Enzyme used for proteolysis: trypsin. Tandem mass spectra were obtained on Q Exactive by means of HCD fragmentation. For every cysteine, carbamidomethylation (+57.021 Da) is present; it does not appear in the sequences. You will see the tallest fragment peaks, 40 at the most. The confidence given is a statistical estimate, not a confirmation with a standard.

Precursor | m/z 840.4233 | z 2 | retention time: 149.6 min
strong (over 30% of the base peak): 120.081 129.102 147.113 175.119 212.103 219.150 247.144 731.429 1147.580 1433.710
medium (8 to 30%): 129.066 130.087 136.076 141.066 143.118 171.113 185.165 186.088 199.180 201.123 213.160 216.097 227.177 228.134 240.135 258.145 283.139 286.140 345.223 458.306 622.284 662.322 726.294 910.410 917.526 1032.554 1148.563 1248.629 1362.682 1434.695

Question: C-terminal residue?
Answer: Arginine, written R.

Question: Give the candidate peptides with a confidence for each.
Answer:
  VFANTDDSVCLLGIR - 99%

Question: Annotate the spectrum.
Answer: 175.119 -> y_1 +R, 345.223 -> y_3 +GI, 458.306 -> y_4 +L, 731.429 -> y_6 +CL, 917.526 -> y_8 +SV, 1032.554 -> y_9 +D, 1147.580 -> y_10 +D, 1248.629 -> y_11 +T, 1362.682 -> y_12 +N, 1433.710 -> y_13 +A, 247.144 -> b_2 +VF, 219.150 -> a_2, 143.118 -> int(LG-CO), 171.113 -> int(LG), 186.088 -> int(AN), 199.180 -> int(LL-CO), 216.097 -> int(NT), 227.177 -> int(LL), 120.081 -> imm F

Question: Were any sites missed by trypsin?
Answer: None were missed.

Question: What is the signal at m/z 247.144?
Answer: The peak at m/z 247.144 is the ion b_2, which here means the first 2 residues (VF), charge 1+.

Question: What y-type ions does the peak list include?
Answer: y1, y3, y4, y6, y8, y9, y10, y11, y12 and y13.